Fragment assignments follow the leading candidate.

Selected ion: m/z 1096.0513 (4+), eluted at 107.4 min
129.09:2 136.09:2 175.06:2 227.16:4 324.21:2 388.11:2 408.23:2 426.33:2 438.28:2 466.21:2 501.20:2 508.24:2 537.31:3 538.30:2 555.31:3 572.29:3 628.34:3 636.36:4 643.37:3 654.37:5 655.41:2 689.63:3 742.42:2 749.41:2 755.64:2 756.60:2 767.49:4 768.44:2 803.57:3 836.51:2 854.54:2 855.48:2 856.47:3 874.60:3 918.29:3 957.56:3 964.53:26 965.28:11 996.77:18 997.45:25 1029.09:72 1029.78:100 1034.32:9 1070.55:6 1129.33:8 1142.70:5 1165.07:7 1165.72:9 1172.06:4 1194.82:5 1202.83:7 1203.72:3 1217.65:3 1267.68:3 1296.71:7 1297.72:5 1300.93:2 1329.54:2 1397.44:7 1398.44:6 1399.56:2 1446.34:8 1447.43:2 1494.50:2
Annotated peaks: 136.09 -> imm Y; 175.06 -> y1; 466.21 -> b5-H2O; 537.31 -> b6-H2O; 538.30 -> b6-H2O iso1; 555.31 -> b6; 636.36 -> b7-H2O; 654.37 -> b7; 655.41 -> b7 iso1; 749.41 -> b8-H2O; 767.49 -> b8; 768.44 -> b8 iso1; 957.56 -> b10; 964.53 -> y25+++; 996.77 -> y26+++; 1029.09 -> y27+++; 1034.32 -> y18++; 1070.55 -> b11; 1129.33 -> y20++; 1202.83 -> y21++; 1296.71 -> b13; 1297.72 -> b13 iso1; 1397.44 -> y24++
Match: ESGPLAVLSCLPEPPPPYEFSCPTTEEVAVLPEAREELKR as its M+1 isotope, probability 0.35

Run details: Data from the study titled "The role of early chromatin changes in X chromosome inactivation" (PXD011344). Sample species: Mus musculus. Experimental condition: strain: TX1072 female embryonic stem cell line or derived clone; material: embryonic stem cell nuclear extract; extract: anti-FLAG immunoprecipitation, on-bead digest. Peptides were generated by digestion with trypsin. Fragmentation: HCD; instrument: Orbitrap Fusion. Low-resolution MS/MS; allow 0.5 m/z on fragment masses.